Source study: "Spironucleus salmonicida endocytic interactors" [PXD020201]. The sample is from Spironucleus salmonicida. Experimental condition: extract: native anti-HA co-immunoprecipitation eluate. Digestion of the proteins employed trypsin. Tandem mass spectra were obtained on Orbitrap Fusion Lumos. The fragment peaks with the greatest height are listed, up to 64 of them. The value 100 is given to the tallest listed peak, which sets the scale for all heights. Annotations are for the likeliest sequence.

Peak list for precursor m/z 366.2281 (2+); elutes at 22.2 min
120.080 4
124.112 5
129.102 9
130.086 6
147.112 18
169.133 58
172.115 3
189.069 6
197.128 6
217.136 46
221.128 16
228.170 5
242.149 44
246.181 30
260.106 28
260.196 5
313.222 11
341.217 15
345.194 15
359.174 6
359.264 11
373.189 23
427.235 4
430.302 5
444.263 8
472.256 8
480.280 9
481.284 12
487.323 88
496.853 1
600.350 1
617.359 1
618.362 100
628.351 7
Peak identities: y(1)+ = 147.112; y(2)+ = 246.181; y(3)+ = 359.264; y(4)+ = 430.302; y(5)+ = 487.323; y(6)+ = 618.362; b(4)+ = 373.189; y(1)-H2O+ = 129.102; y(1)-NH3+ = 130.086; y(2)-H2O+ = 228.170; a(2)+ = 217.136; a(4)+ = 345.194; internal MG = 189.069; internal GAL = 242.149; internal MGA = 260.106; internal GALV = 341.217
Interpretation: IMGALVK 99%
PTMs: none
Formula: C33H62N8O8S
Monoisotopic mass: 730.4411 Da
Mass error: +0.7 ppm
Share of listed intensity explained: 73%
Bond coverage: 6 of 6
Precursor neutral mass: 730.442 Da
Residues the ladder does not order: none